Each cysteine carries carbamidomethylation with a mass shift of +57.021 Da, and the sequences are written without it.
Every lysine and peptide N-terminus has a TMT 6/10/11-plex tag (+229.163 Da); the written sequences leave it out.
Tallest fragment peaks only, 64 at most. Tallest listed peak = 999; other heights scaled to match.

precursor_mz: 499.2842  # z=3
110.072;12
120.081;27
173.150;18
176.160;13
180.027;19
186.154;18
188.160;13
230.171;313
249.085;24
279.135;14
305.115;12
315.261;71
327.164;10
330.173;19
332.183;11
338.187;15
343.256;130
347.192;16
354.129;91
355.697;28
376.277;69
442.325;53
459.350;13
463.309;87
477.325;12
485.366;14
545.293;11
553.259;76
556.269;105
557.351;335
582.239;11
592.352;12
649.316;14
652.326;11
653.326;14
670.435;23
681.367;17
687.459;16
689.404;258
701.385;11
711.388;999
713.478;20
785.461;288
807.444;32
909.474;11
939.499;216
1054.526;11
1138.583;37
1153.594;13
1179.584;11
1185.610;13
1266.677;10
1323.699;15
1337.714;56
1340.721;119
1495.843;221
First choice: IVDIDPESK and a sodium ion in place of a proton (+21.982 Da), position not fixed by the fragments
Confidence in the match: probable
Not ruled out: n/a
Source protein: DUF5666 domain-containing protein (H16_A0496, Q0KEC5); Position in protein: 44-52
Assigned peaks:
110.072;12 = ?
120.081;27 = ?
173.150;18 = ?
176.160;13 = ?
180.027;19 = ?
186.154;18 = ?
188.160;13 = ?
230.171;313 = intact tag
249.085;24 = int. PE[+21.9819]
279.135;14 = ?
305.115;12 = ?
315.261;71 = a1
327.164;10 = ?
330.173;19 = ?
332.183;11 = ?
338.187;15 = ?
343.256;130 = b1
347.192;16 = y4-H2O^2
354.129;91 = ?
355.697;28 = ?
376.277;69 = y1
442.325;53 = b2
459.350;13 = ?
463.309;87 = y2
477.325;12 = ?
485.366;14 = ?
545.293;11 = ?
553.259;76 = ?
556.269;105 = ?
557.351;335 = b3
582.239;11 = ?
592.352;12 = ?
649.316;14 = ?
652.326;11 = ?
653.326;14 = ?
670.435;23 = b4
681.367;17 = ?
687.459;16 = ?
689.404;258 = ?
701.385;11 = ?
711.388;999 = y4
713.478;20 = ?
785.461;288 = b5
807.444;32 = ?
909.474;11 = ?
939.499;216 = y6
1054.526;11 = y7
1138.583;37 = ?
1153.594;13 = y8
1179.584;11 = ?
1185.610;13 = ?
1266.677;10 = ?
1323.699;15 = ?
1337.714;56 = ?
1340.721;119 = ?
1495.843;221 = parent

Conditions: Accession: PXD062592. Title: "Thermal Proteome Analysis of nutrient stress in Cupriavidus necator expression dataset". Organism: Cupriavidus necator H16. Experimental condition: strain: H16; material: cells. Protein digestion was performed with trypsin. Spectrometer: Q Exactive. The software merged each recognised isotope cluster into one peak at charge 1.